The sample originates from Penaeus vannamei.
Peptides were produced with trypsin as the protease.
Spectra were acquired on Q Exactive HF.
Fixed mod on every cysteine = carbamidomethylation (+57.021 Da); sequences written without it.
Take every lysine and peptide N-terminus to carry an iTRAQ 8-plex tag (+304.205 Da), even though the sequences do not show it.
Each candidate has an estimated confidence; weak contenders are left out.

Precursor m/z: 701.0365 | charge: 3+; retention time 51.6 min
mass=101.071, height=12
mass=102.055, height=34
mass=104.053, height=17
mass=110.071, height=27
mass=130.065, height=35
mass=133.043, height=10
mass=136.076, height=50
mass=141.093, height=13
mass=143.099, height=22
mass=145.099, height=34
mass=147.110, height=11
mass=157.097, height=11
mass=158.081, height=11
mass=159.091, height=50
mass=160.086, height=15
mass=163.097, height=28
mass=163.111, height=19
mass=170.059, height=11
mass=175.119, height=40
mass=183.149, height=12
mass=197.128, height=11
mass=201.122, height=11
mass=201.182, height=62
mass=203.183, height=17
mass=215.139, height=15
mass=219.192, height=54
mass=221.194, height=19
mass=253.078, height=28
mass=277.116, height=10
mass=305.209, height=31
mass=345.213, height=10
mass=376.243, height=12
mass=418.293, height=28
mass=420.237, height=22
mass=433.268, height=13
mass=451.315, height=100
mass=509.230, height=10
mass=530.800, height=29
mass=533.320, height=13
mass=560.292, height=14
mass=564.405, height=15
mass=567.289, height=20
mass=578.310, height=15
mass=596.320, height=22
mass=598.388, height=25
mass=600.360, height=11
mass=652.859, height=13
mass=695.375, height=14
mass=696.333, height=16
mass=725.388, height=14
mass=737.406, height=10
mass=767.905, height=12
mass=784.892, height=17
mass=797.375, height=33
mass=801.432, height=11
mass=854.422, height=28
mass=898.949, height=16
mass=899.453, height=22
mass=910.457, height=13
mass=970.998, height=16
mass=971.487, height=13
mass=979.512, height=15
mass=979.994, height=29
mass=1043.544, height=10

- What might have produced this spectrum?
  LDRELEMLTEYQTR
P(correct): 0.99

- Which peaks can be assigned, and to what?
  m/z 136.076: imm Y
m/z 175.119: y1
m/z 102.055: imm E
m/z 797.375: y6
m/z 305.209: whole tag
m/z 530.800: b6^2
m/z 418.293: b1
m/z 596.320: b7^2
m/z 567.289: y4
m/z 104.053: imm M
m/z 784.892: y12^2
m/z 696.333: y5
m/z 910.457: y7
m/z 652.859: b8^2
m/z 533.320: b2
m/z 767.905: b10^2
m/z 101.071: imm Q
m/z 801.432: b4-NH3
m/z 345.213: b3^2

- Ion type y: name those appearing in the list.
  y1, y4, y5, y6, y7 and y12.